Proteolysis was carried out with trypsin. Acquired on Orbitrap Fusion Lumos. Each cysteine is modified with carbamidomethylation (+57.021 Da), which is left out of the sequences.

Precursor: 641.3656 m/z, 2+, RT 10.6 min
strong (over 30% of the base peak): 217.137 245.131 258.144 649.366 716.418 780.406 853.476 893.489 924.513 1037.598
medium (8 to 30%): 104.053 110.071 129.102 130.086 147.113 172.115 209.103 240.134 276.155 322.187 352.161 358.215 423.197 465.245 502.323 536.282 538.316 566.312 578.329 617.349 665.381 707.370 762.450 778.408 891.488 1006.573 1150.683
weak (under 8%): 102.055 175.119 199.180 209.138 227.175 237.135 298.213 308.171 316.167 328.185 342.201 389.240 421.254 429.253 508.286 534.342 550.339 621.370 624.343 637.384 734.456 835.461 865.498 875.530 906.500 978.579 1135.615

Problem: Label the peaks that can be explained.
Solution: y1 147.113 | y2 276.155 | y3 389.240 | y4 502.323 | y5 617.349 | y6 716.418 | y7 853.476 | y8 924.513 | y9 1037.598 | y10 1150.683 | b2 245.131 | b3 358.215 | b4 429.253 | b5 566.312 | b6 665.381 | b7 780.406 | b8 893.489 | b9 1006.573 | b10 1135.615 | y1-H2O 129.102 | y1-NH3 130.086 | y2-H2O 258.144 | y7-H2O 835.461 | y8-H2O 906.500 | a2 217.137 | a5 538.316 | a6 637.384 | a8 865.498 | a9 978.579 | internal LL-CO 199.180 | internal AH 209.103 | internal HV-CO 209.138 | internal LL 227.175 | internal HV 237.135 | internal LLA 298.213 | internal AHV 308.171 | internal LAH 322.187 | internal VDL 328.185 | internal DLI 342.201 | internal HVD 352.161 | internal LAHV 421.254 | internal AHVD 423.197 | internal HVDL 465.245 | imm(E) 102.055 | imm(M) 104.053 | imm(H) 110.071

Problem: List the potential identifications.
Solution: MLLAHVDLIEK
P(correct): 99%

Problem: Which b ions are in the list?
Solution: b2, b3, b4, b5, b6, b7, b8, b9 and b10.